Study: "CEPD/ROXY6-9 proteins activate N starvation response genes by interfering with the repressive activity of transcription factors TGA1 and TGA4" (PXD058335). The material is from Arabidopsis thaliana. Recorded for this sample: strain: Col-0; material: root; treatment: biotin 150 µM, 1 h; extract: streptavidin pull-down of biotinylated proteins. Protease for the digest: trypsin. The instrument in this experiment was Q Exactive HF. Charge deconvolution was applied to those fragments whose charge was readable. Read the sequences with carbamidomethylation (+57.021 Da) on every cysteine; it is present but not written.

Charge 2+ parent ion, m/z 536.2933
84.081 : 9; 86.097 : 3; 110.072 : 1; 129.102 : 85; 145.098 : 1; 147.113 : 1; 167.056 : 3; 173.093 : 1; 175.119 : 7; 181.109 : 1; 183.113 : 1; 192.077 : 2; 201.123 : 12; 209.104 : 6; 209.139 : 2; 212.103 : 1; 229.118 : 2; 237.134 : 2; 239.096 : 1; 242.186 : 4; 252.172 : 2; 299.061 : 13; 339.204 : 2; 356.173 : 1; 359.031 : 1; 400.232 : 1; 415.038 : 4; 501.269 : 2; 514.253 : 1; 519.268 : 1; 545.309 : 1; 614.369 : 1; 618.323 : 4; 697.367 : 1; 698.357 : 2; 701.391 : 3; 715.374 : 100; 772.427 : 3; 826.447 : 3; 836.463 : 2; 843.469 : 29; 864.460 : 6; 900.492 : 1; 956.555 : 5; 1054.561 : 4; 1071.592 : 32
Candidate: DLKPSNIER - 99%
PTMs: none; Formula: C45H78N14O16; Calculated monoisotopic mass: 1070.5720 Da; Precursor error: +0.0 ppm; Cleavages seen: 5 of 8; Observed mass: 1070.572 Da; Residues the ladder does not order: S5-E8
Peak labels: 84.08 = immonium K-NH3; 86.10 = immonium L/I; 175.12 = y1; 201.12 = a2; 229.12 = b2; 242.19 = internal LK; 339.20 = b3-H2O; 618.32 = y5; 697.37 = y6-H2O; 715.37 = y6; 826.45 = y7-NH3; 843.47 = y7; 956.56 = y8